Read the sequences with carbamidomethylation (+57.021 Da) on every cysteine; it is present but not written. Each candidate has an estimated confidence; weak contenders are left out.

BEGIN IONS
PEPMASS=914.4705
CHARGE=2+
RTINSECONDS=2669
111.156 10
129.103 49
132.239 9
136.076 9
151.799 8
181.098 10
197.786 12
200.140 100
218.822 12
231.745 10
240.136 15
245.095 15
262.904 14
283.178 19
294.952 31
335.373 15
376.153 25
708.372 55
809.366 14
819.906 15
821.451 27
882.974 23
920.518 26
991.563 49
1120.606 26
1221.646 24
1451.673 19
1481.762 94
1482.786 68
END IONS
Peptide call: AKM[Oxidation]PYTEAVIYEIQR
Confidence: 99%
Elemental formula: C82H130N20O25S
Monoisotopic mass: 1826.9237 Da
Precursor error: +1.5 ppm
Intensity explained: 55%
Taxon: Homo sapiens
Measured neutral mass: 1826.926 Da
Order not shown by the fragments: A1-K2, P4-Y5, Y11-R15
Peak assignments:
mz,ion
136.08,Imm-Y
200.14,b2
245.10,M[Oxidation]P internal
283.18,b3-CH4SO
708.37,y5
821.45,y6
920.52,y7
991.56,y8
1120.61,y9
1221.65,y10
1481.76,y12

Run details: The origin of the sample is Homo sapiens. Cleaved with trypsin. Peptide fragmentation: HCD.